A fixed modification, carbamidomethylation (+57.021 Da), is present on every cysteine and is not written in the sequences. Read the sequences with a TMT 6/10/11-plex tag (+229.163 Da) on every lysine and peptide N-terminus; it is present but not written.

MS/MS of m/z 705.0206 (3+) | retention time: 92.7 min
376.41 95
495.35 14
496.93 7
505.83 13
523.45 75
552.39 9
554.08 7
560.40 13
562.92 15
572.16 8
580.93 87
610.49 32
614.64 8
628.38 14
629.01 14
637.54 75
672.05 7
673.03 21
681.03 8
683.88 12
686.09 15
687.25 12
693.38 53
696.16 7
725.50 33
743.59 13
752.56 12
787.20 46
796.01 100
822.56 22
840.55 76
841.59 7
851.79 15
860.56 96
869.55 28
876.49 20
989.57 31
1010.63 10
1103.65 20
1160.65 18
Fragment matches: 376.41 [y1 +K], 523.45 [y2 +F], 610.49 [y3 +S], 725.50 [y4 +D], 840.55 [y5 +D], 1010.63 [y7 +GL], 505.83 [y7++], 562.92 [y8++ +N], 560.40 [b3 +NSE], 876.49 [b6 +SND], 989.57 [b7 +L], 495.35 [b7++], 1103.65 [b8 +N], 552.39 [b8++], 1160.65 [b9 +G], 580.93 [b9++], 637.54 [b10++ +L], 752.56 [b12++ +DD], 796.01 [b13++ +S], 869.55 [b14++ +F], 822.56 [y5-H2O], 496.93 [y7-H2O++], 554.08 [y8-H2O++], 572.16 [b9-H2O++], 628.38 [b10-H2O++], 686.09 [b11-H2O++], 787.20 [b13-H2O++], 860.56 [b14-H2O++], 743.59 [b12-H2O++ or b5-H2O], 841.59 [y5 iso1]
Shortlist:
* NSESNDLNGLDDSFK: secure, 99%
Mods: only the fixed ones
Chemical formula: C83[13C]8H143N21[15N]2O34
Theoretical neutral mass: 2112.0377 Da
Matched intensity: 87%
Bonds covered: 10 of 14
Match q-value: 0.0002
From protein: Rotatin (RTTN, Q86VV8)
Residues: 1514-1528
Protein's organism: Homo sapiens
Precursor neutral mass: 2112.040 Da
Order not shown by the fragments: N1-E3, S4-D6

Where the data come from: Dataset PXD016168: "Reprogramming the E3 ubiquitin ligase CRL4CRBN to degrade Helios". Organism: Homo sapiens. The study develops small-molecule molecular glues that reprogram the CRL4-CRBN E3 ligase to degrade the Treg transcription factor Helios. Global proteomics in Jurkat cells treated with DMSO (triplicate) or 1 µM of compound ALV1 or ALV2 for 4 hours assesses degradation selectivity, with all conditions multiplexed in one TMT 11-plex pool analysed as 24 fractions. The protease used was trypsin. Instrument and fragmentation method: Orbitrap Fusion Lumos, CID. Low-resolution MS/MS; allow 0.5 m/z on fragment masses.